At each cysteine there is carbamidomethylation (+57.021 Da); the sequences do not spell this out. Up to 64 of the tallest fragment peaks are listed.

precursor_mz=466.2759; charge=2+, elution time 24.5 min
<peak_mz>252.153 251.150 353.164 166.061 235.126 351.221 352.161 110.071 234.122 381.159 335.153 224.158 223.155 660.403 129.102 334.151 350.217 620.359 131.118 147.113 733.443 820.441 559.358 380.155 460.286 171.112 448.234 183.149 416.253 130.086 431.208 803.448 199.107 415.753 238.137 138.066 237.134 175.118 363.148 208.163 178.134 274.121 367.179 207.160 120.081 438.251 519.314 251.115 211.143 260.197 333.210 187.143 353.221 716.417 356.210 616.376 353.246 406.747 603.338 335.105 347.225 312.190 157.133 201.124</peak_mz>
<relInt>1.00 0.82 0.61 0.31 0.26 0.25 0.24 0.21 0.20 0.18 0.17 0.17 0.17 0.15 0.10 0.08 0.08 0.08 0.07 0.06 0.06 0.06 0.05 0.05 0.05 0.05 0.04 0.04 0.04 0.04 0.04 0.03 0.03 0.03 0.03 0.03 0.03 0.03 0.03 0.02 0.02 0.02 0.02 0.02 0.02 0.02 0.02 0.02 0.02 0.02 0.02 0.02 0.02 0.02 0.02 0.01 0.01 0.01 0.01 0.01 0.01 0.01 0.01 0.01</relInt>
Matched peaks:
| m/z | ion |
|---|---|
| 147.11 | y1 +K |
| 260.20 | y2 +I |
| 603.34 | y5 +DDI |
| 716.42 | y6 +I |
| 803.45 | y7 +S |
| 129.10 | y1-H2O |
| 130.09 | y1-NH3 |
| 199.11 | b2-NH3 |
| 312.19 | b3-NH3 |
Likeliest peptide: KSIDDIIK
Confidence: high
Other candidates: TPLTATLSK (very low)
More than one peptide fits the precursor and some of the fragments.
Modifications: none
Elemental formula: C41H74N10O14
Mass error: -1.4 ppm
Backbone bonds with an ion: 5 of 7
Residues whose order the peaks leave open: D4-I6

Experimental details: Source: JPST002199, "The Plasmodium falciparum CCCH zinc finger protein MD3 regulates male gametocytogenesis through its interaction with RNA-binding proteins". Experimental condition: organism: Plasmodium falciparum. The protein sample was treated with trypsin for digestion. MS/MS fragmentation: HCD.